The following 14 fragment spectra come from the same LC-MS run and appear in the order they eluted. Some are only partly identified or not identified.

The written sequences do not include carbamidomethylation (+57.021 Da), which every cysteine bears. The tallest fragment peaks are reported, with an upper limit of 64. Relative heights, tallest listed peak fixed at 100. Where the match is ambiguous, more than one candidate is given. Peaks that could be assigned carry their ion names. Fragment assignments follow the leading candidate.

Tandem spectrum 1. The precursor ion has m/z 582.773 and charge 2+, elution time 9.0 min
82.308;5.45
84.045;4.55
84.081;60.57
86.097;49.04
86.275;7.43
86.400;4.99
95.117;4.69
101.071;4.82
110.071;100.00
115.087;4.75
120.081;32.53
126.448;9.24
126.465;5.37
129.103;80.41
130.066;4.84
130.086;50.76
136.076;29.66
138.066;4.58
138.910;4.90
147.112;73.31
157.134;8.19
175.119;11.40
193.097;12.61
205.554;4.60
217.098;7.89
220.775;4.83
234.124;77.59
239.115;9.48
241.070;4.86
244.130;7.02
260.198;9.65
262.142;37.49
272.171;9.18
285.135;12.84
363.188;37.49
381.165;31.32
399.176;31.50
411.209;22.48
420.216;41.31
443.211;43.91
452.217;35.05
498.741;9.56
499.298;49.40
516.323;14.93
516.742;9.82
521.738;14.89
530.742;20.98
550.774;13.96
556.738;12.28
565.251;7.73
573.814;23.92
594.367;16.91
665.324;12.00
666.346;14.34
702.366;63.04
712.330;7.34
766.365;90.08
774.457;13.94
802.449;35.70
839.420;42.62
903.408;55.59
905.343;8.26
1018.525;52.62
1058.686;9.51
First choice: unidentified
Neutral mass: 1163.531 Da

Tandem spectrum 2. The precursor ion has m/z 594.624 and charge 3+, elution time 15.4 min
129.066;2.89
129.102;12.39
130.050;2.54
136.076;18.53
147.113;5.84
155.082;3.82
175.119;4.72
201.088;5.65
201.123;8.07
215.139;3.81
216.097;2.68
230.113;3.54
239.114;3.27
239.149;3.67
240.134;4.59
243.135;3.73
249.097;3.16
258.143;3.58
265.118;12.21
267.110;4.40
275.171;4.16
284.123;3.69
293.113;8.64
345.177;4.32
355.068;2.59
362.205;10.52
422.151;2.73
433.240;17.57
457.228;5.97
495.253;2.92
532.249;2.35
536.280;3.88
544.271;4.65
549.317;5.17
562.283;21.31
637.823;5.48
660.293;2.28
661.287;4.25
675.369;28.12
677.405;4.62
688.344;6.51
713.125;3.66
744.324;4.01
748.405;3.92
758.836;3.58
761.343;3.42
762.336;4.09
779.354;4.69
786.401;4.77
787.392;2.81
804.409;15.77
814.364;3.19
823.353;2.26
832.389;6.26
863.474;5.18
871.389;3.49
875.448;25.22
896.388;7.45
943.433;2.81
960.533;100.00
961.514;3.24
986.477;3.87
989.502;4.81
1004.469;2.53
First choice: unknown
Neutral mass: 1780.850 Da

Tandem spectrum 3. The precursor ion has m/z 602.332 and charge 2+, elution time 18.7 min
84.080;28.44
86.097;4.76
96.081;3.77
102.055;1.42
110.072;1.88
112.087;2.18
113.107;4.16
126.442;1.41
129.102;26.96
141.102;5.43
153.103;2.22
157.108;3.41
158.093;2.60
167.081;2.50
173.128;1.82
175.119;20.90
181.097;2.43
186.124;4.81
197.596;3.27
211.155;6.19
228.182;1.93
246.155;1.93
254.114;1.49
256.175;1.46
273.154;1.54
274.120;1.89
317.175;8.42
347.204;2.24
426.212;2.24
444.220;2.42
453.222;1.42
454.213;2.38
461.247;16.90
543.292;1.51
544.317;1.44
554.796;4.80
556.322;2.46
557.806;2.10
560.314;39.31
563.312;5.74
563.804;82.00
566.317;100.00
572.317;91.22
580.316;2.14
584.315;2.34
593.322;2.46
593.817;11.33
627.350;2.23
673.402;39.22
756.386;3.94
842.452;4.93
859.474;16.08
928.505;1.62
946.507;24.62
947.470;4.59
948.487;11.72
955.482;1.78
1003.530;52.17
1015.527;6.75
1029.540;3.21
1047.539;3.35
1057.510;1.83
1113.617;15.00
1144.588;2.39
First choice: unassigned
Neutral mass: 1202.649 Da

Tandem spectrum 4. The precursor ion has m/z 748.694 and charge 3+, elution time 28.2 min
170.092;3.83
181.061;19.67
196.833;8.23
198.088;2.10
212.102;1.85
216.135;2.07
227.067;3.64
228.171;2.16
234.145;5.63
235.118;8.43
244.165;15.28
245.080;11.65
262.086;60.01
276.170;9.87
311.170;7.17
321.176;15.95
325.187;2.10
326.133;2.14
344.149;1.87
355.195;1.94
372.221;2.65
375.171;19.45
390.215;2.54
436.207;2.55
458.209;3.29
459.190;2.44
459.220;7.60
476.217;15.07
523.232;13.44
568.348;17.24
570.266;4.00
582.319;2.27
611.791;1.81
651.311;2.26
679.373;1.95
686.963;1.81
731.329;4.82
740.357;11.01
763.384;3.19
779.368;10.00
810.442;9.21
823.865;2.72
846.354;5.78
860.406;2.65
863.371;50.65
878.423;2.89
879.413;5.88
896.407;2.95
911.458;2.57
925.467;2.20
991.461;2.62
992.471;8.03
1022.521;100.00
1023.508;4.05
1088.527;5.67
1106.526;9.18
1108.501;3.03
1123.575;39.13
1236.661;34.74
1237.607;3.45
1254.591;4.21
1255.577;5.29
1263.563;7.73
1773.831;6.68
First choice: unassigned
Neutral mass: 2243.060 Da

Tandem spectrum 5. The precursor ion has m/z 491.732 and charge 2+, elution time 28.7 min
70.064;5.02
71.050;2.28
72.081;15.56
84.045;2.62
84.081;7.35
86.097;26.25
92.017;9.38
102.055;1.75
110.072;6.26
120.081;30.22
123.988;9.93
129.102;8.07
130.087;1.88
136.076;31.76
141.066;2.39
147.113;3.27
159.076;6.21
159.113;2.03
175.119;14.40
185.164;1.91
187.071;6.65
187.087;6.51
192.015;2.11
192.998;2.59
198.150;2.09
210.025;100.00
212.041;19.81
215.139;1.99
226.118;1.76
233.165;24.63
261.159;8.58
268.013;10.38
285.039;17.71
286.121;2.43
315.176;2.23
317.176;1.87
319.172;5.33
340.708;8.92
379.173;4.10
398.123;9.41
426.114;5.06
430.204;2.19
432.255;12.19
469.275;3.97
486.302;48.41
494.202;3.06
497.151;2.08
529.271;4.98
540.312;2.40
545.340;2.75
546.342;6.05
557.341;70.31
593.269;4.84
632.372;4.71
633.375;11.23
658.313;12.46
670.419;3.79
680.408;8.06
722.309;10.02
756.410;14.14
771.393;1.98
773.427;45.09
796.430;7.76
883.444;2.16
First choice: not identified
Neutral mass: 981.449 Da

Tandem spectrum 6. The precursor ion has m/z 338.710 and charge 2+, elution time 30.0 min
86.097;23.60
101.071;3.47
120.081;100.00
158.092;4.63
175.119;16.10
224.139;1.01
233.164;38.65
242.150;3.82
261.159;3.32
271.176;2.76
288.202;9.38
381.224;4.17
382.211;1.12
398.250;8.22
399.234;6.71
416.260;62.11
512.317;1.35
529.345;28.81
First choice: none found
Neutral mass: 675.405 Da

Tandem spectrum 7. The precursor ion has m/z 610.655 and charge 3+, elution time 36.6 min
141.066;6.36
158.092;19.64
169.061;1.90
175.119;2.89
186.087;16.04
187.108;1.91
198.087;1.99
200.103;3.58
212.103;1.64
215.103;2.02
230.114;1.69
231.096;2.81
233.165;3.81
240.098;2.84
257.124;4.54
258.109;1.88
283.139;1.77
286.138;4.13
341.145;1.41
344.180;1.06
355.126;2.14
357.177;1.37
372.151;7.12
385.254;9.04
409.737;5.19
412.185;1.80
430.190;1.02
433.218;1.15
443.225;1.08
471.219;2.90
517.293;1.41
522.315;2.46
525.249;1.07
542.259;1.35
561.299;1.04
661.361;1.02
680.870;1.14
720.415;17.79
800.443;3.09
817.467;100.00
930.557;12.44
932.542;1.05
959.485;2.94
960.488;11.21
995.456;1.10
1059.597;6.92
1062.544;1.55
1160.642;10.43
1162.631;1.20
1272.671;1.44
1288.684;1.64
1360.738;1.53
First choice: no peptide assigned
Neutral mass: 1828.943 Da

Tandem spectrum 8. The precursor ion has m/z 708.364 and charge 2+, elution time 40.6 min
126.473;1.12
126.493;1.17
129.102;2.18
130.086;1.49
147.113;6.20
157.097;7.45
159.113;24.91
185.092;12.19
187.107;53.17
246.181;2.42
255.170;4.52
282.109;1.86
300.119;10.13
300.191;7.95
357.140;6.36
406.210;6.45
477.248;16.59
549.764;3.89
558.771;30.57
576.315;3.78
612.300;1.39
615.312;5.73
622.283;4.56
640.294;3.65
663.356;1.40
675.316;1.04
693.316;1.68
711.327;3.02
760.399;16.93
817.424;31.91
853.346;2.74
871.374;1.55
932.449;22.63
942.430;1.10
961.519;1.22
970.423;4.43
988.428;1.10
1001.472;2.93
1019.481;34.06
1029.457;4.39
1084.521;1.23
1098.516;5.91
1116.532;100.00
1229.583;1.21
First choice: no reliable match
Neutral mass: 1414.713 Da

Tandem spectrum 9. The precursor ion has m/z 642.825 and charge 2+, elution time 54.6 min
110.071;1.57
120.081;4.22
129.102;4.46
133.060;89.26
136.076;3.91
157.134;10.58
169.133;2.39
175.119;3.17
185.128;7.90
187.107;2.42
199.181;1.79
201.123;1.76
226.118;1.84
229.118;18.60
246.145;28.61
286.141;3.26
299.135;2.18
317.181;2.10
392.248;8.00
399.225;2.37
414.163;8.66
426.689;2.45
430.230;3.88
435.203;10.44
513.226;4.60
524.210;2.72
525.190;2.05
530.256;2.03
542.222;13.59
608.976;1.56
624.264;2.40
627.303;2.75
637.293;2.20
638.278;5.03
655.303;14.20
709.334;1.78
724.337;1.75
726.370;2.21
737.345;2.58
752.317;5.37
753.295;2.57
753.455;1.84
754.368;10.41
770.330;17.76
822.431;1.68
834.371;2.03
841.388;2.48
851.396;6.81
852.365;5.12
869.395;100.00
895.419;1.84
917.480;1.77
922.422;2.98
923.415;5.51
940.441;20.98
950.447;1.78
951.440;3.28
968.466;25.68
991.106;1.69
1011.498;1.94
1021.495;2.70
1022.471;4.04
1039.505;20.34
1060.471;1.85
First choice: no reliable match
Neutral mass: 1283.635 Da

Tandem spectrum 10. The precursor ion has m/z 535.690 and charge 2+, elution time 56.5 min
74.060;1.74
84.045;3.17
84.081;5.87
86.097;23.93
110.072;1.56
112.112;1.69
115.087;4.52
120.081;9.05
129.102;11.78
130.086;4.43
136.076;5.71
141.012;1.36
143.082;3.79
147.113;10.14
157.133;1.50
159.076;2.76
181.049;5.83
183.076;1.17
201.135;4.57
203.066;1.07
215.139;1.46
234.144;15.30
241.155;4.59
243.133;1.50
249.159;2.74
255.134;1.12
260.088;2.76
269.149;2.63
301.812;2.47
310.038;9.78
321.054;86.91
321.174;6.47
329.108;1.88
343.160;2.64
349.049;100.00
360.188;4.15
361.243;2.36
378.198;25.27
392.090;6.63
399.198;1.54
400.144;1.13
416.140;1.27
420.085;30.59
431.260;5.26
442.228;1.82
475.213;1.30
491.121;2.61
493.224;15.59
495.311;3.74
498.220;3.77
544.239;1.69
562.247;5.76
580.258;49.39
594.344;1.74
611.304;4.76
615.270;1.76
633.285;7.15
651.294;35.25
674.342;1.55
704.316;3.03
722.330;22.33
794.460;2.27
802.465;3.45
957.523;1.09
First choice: not identified
Neutral mass: 1069.365 Da

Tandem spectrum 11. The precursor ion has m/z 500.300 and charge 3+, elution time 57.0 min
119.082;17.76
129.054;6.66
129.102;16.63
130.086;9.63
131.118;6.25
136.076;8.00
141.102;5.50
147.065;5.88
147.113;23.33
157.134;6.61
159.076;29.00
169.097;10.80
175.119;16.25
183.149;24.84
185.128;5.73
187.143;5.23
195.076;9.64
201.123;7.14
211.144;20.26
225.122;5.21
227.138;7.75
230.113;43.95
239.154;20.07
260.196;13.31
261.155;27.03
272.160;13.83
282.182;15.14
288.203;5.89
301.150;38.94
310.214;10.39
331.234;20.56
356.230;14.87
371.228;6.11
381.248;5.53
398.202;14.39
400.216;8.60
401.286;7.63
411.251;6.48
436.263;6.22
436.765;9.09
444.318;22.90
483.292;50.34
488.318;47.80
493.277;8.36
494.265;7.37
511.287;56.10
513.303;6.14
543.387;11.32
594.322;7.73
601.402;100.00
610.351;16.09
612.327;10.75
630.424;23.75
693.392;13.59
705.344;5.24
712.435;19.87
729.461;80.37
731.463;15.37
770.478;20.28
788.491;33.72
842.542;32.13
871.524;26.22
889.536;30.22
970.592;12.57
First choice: none found
Neutral mass: 1497.878 Da
Seems to contain ions of: SALQLSLLR, 2+, precursor 500.81. Ions: 159.076 [b2] | 175.119 [y1] | 272.160 [b3] | 288.203 [y2] | 400.216 [b4] | 401.286 [y3] | 488.318 [y4] | 513.303 [b5] | 601.402 [y5] | 729.461 [y6] | 842.542 [y7]

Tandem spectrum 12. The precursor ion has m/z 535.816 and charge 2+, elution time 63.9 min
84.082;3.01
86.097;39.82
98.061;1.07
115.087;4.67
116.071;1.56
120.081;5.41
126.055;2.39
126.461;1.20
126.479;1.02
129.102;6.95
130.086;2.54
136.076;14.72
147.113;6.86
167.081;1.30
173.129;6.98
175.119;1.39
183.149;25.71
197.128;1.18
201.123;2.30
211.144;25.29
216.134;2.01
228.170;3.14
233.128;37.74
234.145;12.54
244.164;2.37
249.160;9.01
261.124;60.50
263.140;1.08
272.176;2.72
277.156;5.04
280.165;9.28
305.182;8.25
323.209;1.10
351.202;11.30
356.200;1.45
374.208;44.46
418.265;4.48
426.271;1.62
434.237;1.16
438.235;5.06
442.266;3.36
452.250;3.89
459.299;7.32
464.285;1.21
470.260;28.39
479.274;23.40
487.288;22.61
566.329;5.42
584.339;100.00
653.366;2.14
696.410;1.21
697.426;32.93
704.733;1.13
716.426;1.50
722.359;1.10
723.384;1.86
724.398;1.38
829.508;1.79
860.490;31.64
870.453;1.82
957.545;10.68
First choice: no confident match
Neutral mass: 1069.617 Da

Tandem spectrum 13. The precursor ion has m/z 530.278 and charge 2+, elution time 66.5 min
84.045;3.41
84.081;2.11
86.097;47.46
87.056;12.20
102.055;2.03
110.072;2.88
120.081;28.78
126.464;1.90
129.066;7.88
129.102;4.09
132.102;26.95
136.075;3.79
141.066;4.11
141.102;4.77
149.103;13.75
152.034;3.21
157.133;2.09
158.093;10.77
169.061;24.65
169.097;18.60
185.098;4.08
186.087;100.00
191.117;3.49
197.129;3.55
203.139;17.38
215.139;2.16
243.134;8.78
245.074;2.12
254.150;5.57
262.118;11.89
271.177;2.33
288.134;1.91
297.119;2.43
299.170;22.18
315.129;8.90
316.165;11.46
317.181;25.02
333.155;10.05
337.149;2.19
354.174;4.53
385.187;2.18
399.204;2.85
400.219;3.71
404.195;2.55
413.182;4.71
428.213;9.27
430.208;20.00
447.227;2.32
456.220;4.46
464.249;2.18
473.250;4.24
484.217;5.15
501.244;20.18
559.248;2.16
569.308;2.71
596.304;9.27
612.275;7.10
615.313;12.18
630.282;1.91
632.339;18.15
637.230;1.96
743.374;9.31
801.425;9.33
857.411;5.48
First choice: unassigned
Neutral mass: 1058.541 Da

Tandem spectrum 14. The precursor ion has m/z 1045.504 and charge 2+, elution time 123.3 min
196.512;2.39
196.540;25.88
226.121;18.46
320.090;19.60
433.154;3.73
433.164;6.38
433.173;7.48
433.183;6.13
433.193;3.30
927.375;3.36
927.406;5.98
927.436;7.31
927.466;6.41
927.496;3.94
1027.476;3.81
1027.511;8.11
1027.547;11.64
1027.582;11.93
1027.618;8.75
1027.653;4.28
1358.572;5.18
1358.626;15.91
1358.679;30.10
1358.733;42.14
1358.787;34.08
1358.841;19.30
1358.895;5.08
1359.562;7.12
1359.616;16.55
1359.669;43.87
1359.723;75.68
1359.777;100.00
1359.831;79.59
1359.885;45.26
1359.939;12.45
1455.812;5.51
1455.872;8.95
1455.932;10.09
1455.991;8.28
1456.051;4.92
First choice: no peptide assigned
Neutral mass: 2088.993 Da

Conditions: The sample under study is from Sordaria macrospora. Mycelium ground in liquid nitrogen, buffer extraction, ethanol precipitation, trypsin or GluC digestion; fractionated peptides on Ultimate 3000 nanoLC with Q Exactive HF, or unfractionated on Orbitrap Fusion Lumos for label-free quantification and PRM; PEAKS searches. Recorded for this sample: strain: R19027 (wild type); genotype: wild type; genome: PRJNA391581; material: mycelium; time: 7 days; medium: BMM liquid medium; method: trypsin digestion, pH 8. The digest was prepared with trypsin.